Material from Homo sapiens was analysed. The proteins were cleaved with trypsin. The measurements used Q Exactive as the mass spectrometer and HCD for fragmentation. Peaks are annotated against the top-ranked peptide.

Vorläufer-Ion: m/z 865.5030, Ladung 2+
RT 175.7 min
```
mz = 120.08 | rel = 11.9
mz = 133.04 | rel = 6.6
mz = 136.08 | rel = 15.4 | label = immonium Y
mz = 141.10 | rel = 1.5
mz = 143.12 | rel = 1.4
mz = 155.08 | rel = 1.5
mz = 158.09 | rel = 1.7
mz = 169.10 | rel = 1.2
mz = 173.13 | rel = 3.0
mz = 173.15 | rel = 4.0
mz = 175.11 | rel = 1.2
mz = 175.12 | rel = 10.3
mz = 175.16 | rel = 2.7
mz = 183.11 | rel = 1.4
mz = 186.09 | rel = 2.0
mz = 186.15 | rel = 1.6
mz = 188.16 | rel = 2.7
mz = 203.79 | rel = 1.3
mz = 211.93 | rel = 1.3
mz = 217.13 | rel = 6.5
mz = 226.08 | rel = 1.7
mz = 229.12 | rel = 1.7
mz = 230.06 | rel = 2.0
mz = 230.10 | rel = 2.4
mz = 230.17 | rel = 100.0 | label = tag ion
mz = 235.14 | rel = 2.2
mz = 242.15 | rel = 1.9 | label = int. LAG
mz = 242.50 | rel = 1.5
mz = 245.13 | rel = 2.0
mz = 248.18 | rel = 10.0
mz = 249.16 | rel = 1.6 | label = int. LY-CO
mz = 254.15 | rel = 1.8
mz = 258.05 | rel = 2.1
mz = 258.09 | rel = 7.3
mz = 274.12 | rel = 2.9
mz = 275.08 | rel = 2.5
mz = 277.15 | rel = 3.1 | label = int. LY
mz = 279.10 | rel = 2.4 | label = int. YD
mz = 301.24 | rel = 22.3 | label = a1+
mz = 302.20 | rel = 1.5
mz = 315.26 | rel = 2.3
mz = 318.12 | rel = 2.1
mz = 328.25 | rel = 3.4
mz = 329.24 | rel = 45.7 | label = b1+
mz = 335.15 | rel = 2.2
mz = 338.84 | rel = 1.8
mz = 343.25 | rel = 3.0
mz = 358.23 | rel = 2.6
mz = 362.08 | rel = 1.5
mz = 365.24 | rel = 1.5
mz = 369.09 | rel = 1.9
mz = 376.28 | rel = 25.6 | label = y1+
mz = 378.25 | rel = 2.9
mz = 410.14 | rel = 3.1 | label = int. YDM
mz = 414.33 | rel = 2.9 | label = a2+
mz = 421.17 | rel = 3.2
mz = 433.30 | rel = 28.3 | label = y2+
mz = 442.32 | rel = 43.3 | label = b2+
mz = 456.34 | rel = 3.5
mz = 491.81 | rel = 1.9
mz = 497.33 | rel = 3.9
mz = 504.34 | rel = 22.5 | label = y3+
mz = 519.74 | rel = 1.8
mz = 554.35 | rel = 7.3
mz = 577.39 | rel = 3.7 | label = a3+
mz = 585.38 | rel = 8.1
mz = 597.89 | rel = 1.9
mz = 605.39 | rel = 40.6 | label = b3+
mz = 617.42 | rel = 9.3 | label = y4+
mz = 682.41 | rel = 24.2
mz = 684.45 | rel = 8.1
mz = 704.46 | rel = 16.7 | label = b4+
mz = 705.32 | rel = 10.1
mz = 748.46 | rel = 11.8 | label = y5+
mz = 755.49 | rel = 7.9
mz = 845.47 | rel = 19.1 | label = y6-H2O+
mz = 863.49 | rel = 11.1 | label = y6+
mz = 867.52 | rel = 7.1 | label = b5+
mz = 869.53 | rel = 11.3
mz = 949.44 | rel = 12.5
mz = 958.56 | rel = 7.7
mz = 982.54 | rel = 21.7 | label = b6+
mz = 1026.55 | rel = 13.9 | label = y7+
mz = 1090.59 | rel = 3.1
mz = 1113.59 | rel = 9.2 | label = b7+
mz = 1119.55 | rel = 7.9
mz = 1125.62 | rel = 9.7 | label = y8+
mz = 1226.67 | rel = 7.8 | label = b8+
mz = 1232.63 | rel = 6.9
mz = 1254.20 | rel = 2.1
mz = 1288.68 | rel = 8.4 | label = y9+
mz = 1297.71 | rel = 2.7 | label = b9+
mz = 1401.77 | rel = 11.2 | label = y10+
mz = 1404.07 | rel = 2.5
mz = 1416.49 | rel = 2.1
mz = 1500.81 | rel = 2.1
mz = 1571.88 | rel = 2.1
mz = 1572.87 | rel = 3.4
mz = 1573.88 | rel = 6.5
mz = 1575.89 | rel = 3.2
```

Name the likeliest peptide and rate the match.
[TMT6plex]-VLYVYDMLAGK[TMT6plex]
Confidence: very high
Alternatives: none close

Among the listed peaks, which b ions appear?
b1, b2, b3, b4, b5, b6, b7, b8 and b9.

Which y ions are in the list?
y1, y2, y3, y4, y5, y6, y7, y8, y9 and y10.

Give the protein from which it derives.
U3 small nucleolar RNA-associated protein 18 homolog (UTP18, Q9Y5J1), residues 319 to 329.